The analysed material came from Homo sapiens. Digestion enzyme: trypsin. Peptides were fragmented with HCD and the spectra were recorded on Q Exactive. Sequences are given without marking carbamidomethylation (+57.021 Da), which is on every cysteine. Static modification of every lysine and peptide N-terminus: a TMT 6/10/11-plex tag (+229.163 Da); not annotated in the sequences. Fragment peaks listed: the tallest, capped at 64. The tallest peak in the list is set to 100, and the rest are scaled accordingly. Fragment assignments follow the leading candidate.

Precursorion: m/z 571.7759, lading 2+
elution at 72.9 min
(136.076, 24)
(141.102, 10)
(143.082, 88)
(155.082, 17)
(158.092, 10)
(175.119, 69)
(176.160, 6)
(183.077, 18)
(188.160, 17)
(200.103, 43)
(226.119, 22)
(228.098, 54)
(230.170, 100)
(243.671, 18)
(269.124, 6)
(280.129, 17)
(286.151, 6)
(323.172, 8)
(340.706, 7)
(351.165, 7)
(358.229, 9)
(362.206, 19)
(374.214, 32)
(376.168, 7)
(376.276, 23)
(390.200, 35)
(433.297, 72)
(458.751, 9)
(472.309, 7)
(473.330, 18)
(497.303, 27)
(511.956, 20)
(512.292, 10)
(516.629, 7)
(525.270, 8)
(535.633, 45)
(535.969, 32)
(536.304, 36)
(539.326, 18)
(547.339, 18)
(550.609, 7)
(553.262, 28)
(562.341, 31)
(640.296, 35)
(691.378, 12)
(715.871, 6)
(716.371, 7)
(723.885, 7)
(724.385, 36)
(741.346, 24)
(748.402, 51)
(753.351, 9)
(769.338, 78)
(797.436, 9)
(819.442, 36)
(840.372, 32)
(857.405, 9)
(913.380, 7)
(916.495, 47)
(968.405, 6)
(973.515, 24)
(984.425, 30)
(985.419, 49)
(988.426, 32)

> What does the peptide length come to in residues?
The peptide is 7 residues long.

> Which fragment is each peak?
175.12 [y1]; 374.21 [y3]; 753.35 [y6]; 390.20 [b1]; 553.26 [b2]; 640.30 [b3]; 769.34 [b4]; 840.37 [b5]; 158.09 [y1-NH3]; 286.15 [y2-NH3]; 362.21 [a1]; 525.27 [a2]; 741.35 [a4]; 136.08 [Y immonium]; 230.17 [whole tag]

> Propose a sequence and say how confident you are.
{"CYSEAQR": "almost certain"}

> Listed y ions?
y1, y3 and y6.

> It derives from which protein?
Low-density lipoprotein receptor-related protein 10 (LRP10, Q7Z4F1), residues 331 to 337.